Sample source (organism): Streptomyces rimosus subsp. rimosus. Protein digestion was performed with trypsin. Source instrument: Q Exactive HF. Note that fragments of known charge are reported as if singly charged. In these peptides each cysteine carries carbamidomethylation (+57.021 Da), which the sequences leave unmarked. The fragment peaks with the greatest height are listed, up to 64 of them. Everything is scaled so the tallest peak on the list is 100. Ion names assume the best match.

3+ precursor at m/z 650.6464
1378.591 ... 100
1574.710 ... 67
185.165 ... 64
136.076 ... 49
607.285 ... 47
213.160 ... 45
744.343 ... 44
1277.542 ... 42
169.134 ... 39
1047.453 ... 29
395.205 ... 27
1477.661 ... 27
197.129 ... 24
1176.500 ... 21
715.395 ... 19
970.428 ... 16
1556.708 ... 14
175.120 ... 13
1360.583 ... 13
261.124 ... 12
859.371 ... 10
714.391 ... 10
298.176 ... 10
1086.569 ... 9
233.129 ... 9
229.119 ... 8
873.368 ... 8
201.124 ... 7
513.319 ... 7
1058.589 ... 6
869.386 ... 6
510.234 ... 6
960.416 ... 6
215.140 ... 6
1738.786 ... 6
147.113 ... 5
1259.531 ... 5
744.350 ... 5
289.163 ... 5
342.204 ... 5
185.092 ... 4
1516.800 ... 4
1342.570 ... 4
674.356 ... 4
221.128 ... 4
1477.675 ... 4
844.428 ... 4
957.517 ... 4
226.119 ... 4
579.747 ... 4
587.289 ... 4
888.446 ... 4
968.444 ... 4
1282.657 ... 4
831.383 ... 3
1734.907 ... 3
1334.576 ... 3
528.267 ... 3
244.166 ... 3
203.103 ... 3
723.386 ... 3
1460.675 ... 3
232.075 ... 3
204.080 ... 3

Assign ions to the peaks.
m/z 175.120: y1 +R
m/z 395.205: y3 +GY
m/z 510.234: y4 +D
m/z 607.285: y5 +P
m/z 744.343: y6 +H
m/z 859.371: y7 +D
m/z 960.416: y8 +T
m/z 1047.453: y9 +S
m/z 1176.500: y10 +E
m/z 1277.542: y11 +T
m/z 1378.591: y12 +T
m/z 1477.661: y13 +V
m/z 1574.710: y14 +P
m/z 869.386: y15++ +Y
m/z 213.160: b2 +LV
m/z 579.747: y10-H2O++
m/z 1259.531: y11-H2O
m/z 1360.583: y12-H2O
m/z 1556.708: y14-H2O
m/z 185.165: a2
m/z 169.134: internal PV-CO
m/z 185.092: internal TT-H2O
m/z 197.129: internal PV
m/z 201.124: internal VT
m/z 203.103: internal TT
m/z 233.129: internal YP-CO
m/z 261.124: internal YP
m/z 298.176: internal PVT
m/z 528.267: internal PVTTE
m/z 136.076: immonium Y

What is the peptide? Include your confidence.
LVYPVTTESTDHPDGYR
Posterior probability: 99%